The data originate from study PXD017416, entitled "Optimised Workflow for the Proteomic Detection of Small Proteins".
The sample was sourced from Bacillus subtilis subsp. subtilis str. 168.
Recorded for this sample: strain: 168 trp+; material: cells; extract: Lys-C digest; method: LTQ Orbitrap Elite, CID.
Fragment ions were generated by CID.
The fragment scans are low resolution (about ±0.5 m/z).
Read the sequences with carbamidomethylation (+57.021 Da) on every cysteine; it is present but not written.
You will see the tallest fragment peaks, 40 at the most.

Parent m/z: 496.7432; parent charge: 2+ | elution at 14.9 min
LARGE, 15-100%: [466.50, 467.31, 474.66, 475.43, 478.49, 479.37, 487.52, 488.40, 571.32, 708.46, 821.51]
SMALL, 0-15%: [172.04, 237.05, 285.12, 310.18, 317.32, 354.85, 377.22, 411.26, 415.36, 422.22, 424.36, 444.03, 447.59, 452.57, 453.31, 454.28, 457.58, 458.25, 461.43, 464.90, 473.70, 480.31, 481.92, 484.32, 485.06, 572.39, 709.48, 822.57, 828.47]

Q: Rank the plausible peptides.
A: (+43.01)-QLHSSSYK
Estimated confidence: 0.90
Competing matches: n/a

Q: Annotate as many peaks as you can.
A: 172.04 [b1], 285.12 [b2], 310.18 [y2], 354.85 [y6^2], 411.26 [y7^2], 422.22 [b3], 484.32 [y4], 487.52 [p-18^2], 571.32 [y5], 572.39 [y5 isotope], 708.46 [y6], 709.48 [y6 isotope], 821.51 [y7], 822.57 [y7 isotope], 828.47 [b7-18]

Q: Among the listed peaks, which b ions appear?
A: b1, b2 and b3.